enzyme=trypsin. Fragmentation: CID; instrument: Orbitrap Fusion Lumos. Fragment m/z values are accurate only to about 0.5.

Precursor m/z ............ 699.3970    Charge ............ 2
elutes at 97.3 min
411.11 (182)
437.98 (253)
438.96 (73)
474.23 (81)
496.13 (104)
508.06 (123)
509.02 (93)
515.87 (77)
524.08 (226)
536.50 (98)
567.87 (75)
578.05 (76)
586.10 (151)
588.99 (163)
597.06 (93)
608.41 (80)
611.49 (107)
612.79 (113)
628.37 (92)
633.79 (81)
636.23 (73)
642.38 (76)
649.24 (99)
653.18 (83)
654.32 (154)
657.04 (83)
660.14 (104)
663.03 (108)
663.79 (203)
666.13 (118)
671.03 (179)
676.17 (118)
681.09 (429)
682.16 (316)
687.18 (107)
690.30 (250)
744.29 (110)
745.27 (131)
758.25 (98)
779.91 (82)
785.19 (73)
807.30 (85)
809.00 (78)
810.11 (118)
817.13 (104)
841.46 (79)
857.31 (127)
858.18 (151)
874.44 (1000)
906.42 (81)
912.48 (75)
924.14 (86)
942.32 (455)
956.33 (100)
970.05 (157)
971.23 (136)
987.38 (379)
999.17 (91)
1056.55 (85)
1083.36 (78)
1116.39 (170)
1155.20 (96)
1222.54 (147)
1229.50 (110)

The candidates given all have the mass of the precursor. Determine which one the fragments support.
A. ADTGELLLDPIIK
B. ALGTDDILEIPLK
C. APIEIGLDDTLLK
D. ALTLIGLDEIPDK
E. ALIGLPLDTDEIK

C
Counting the matched b and y ions gives 3 for A, 1 for B, 13 for C, 3 for D and 1 for E.

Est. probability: 99%
Matched peaks: 474.23 y4, 588.99 y5 +D, 817.13 y7 +LD, 874.44 y8 +G, 987.38 y9 +I, 1116.39 y10 +E, 1229.50 y11 +I, 663.79 y12 2+ +P, 411.11 b4, 524.08 b5 +I, 924.14 b9, 687.18 y6-NH3, 857.31 y8-NH3, 676.17 b7-H2O, 496.13 a5, 690.30 precursor-H2O 2+